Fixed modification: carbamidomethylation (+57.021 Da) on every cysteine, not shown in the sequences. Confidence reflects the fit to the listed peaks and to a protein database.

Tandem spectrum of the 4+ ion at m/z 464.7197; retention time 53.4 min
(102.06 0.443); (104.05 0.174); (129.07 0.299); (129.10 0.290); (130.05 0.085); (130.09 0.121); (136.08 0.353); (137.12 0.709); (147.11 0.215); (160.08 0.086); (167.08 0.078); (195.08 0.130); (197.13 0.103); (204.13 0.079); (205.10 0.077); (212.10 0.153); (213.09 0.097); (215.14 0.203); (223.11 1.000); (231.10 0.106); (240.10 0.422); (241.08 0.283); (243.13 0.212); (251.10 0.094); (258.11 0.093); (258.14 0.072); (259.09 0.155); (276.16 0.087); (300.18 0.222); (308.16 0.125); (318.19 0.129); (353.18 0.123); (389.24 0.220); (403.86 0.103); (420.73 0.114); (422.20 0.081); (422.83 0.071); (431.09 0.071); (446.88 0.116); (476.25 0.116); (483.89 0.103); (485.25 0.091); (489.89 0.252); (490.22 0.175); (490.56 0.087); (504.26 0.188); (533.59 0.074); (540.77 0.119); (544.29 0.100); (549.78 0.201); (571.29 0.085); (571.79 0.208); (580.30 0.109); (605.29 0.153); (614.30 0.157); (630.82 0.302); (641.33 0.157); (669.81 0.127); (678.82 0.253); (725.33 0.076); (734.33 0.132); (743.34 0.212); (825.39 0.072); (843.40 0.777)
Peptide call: EQLEEEEEAKHN(+0.98)LEK, probability 99%
Modifications: deamidation on N12; Formula: C77H122N20O33; Calculated mass: 1854.8483 Da; Intensity explained: 37%; From protein: Myosin-9 (MYH9, P35579); Residues: 1343-1357; Order not shown by the fragments: E1-Q2, A9-K10
Fragment ions:
(102.06 0.443) = a1; (104.05 0.174) = ?; (129.07 0.299) = ?; (129.10 0.290) = y1-H2O; (130.05 0.085) = ?; (130.09 0.121) = y1-NH3; (136.08 0.353) = ?; (137.12 0.709) = ?; (147.11 0.215) = y1; (160.08 0.086) = ?; (167.08 0.078) = ?; (195.08 0.130) = ?; (197.13 0.103) = ?; (204.13 0.079) = ?; (205.10 0.077) = ?; (212.10 0.153) = ?; (213.09 0.097) = ?; (215.14 0.203) = ?; (223.11 1.000) = ?; (231.10 0.106) = ?; (240.10 0.422) = b2-H2O; (241.08 0.283) = b2-NH3; (243.13 0.212) = ?; (251.10 0.094) = ?; (258.11 0.093) = b2; (258.14 0.072) = y2-H2O; (259.09 0.155) = ?; (276.16 0.087) = y2; (300.18 0.222) = ?; (308.16 0.125) = ?; (318.19 0.129) = ?; (353.18 0.123) = b3-H2O; (389.24 0.220) = y3; (403.86 0.103) = ?; (420.73 0.114) = y7 2+; (422.20 0.081) = ?; (422.83 0.071) = ?; (431.09 0.071) = ?; (446.88 0.116) = ?; (476.25 0.116) = y8-H2O 2+; (483.89 0.103) = ?; (485.25 0.091) = y8 2+; (489.89 0.252) = ?; (490.22 0.175) = ?; (490.56 0.087) = ?; (504.26 0.188) = y4; (533.59 0.074) = y13 3+; (540.77 0.119) = y9-H2O 2+; (544.29 0.100) = ?; (549.78 0.201) = y9 2+; (571.29 0.085) = ?; (571.79 0.208) = ?; (580.30 0.109) = ?; (605.29 0.153) = y10-H2O 2+; (614.30 0.157) = y10 2+; (630.82 0.302) = ?; (641.33 0.157) = y5; (669.81 0.127) = y11-H2O 2+; (678.82 0.253) = y11 2+; (725.33 0.076) = ?; (734.33 0.132) = y12-H2O 2+; (743.34 0.212) = y12 2+; (825.39 0.072) = ?; (843.40 0.777) = ?

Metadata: The origin of the sample is Homo sapiens. Conditions of this sample: material: prostate tissue, FFPE radical prostatectomy; extract: whole cell protein extract, FASP digest; method: super-SILAC spike-in, SAX fractionation, Q Exactive. Enzyme: trypsin. The technique used to fragment the peptides was HCD.